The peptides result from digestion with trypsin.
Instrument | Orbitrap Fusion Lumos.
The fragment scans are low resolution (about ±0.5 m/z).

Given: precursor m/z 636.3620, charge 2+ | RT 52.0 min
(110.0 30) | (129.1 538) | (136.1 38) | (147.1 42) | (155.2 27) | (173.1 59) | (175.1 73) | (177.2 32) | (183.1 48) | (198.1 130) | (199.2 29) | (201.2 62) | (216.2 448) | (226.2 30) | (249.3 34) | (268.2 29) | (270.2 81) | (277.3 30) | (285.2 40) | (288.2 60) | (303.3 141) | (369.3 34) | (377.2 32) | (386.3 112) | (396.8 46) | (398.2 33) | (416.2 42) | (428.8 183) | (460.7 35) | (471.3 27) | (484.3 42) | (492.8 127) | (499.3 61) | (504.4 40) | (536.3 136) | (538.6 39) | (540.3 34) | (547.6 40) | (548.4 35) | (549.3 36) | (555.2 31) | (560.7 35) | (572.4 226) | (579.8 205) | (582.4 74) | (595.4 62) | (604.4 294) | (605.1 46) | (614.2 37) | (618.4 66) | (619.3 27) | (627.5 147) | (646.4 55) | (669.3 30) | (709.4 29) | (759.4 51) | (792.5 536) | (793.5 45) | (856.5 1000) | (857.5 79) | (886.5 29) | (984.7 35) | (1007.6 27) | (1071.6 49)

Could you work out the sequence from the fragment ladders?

At charge 2+, a precursor m/z of 636.3620 gives a neutral mass of 1270.709 Da.

Series: y; read from: C-terminus; start: water plus a proton (19.018):
y1 175.1: +156.1 = R
y3 386.3: +211.2 = maybe N + P; order not shown
y4 499.3: +113.0 = L/I
y5 646.4: +147.1 = possibly F, or M(+15.99)
y6 759.4: +113.0 = L/I
y7 856.5: +97.1 = P
y8 984.7: +128.2 = K/Q
y9 1071.6: +86.9 = S
Difference between MH+ and the last y ion: 200.1 = maybe A + E, or L/I + S, or T + V; order not shown

Series: b; read from: N-terminus; start: a proton (1.007):
b2 201.2: +200.2 = maybe A + E, or L/I + S, or T + V; order not shown
b3 288.2: +87.0 = S
b4 416.2: +128.0 = K/Q
b 886.5: +470.3 = a stretch that the mass alone does not identify
How far from the last b ion to MH+ minus water? 367.2 = a stretch that the mass alone does not identify

From these steps alone: [gap 200.2]S(K/Q)PL[gap 147.1]L[gap 211.2]R. Any L could be I.

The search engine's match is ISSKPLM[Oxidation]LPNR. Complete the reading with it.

200.2: IS, 200.116 by calculation
147.1: M[Oxidation], 147.035 by calculation
211.2: PN, 211.096 by calculation
The peptide's calculated mass is 1270.707 Da.

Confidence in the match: secure
Peak identities: 173.1 (a2), 175.1 (y1), 183.1 (b2-H2O), 201.2 (b2), 270.2 (b3-H2O), 288.2 (b3), 386.3 (y3), 398.2 (b4-H2O), 416.2 (b4), 428.8 (y7²⁺), 492.8 (y8²⁺), 499.3 (y4), 536.3 (y9²⁺), 579.8 (y10²⁺), 627.5 (p-H2O²⁺), 646.4 (y5), 759.4 (y6), 856.5 (y7), 857.5 (y7+i), 886.5 (b8), 984.7 (y8), 1071.6 (y9)